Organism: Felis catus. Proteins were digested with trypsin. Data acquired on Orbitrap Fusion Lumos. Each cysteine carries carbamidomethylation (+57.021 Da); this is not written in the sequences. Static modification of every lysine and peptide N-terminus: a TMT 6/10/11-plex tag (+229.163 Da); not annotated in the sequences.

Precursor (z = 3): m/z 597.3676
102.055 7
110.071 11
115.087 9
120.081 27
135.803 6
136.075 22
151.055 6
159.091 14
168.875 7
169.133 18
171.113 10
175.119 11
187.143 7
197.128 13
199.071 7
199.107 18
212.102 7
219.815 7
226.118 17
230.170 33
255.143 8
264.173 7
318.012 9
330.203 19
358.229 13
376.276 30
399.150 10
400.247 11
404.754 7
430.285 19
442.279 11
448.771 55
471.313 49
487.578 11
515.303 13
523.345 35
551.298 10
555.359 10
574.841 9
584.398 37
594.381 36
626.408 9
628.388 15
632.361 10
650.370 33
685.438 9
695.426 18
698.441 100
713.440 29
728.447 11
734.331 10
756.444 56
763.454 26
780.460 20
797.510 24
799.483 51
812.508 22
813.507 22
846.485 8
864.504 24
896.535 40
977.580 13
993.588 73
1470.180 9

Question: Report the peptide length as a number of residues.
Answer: Residues: 15.

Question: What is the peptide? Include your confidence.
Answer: GALINVPPPFLGLPR
Match confidence: 99%

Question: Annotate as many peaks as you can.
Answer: 698.441: b(5)+, 993.588: y(9)+, 448.771: y(8)++, 799.483: y(7)+, 471.313: b(3)+, 896.535: y(8)+, 584.398: b(4)+, 230.170: tag ion, 120.081: F immonium, 797.510: b(6)+, 169.133: internal VP-CO, 197.128: internal VP, 358.229: b(2)+, 442.279: y(4)+, 175.119: y(1)+, 400.247: y(7)++, 171.113: internal LG, 555.359: y(5)+, 255.143: y(2)-NH3+

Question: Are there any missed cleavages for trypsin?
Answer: No missed cleavages.

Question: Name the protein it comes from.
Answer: Valine--tRNA ligase (VARS1, A0ABI7Y7N7), residues 620 to 634.

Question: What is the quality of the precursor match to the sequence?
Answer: Calculation gives m/z 597.3678, hence an error of -0.4 ppm.